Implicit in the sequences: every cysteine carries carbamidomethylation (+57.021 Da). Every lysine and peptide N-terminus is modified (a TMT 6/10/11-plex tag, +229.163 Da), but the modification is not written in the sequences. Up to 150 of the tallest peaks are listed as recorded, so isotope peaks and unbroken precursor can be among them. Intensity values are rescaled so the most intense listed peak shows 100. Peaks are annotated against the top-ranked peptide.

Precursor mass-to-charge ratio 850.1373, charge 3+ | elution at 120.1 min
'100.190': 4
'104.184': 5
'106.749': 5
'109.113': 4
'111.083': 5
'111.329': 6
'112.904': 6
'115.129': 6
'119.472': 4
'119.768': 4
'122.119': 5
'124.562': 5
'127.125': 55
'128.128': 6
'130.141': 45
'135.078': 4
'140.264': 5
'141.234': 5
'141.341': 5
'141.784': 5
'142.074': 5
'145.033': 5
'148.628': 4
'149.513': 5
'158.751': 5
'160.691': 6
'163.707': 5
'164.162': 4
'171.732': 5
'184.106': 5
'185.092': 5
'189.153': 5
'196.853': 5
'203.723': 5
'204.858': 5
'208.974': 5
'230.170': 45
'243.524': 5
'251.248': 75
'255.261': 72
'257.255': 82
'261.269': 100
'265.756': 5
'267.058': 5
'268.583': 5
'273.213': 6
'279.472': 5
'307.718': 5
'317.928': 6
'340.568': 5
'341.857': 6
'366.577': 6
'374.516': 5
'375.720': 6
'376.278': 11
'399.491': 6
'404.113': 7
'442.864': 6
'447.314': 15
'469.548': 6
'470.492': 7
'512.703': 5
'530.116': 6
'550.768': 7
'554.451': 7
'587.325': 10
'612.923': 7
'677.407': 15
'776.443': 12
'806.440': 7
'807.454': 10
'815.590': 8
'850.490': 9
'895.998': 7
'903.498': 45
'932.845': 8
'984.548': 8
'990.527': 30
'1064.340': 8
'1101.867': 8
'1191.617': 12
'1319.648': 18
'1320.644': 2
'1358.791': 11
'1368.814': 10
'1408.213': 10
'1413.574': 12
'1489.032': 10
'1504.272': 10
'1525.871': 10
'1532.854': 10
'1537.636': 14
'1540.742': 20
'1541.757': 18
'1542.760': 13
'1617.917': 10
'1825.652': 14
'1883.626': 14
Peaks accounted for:
| m/z | ion |
|---|---|
| 127.125 | reporter ion |
| 128.128 | reporter ion |
| 130.141 | reporter ion |
| 230.170 | cleaved tag |
| 376.278 | y1 |
| 447.314 | y2 |
| 587.325 | b3 |
| 677.407 | y4 |
| 806.440 | y5 |
| 903.498 | y6 |
| 990.527 | y7 |
| 1319.648 | y10 |
| 1320.644 | y10 13C |
| 1358.791 | b8 |
What it could be:
#1 DLETAKLEAESPETEAK (prob. 99%)
Protein: Glucosidase 2 subunit beta (MGAL_10B008376, A0A8B6BHJ8); Residues: 184-200; Taxon: Mytilus galloprovincialis; Measured neutral mass: 2547.390 Da

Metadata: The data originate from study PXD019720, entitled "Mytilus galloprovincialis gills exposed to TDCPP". The sample material stems from Mytilus galloprovincialis. The sample: run type: fraction series; material: gills; mixed conditions: control, solvent control (acetone) and TDCPP 10 µg/L at 7 and 28 days; extract: high pH reversed-phase peptide fraction; fraction: fraction 3. The proteins had been digested by trypsin. Run on LTQ Orbitrap Elite.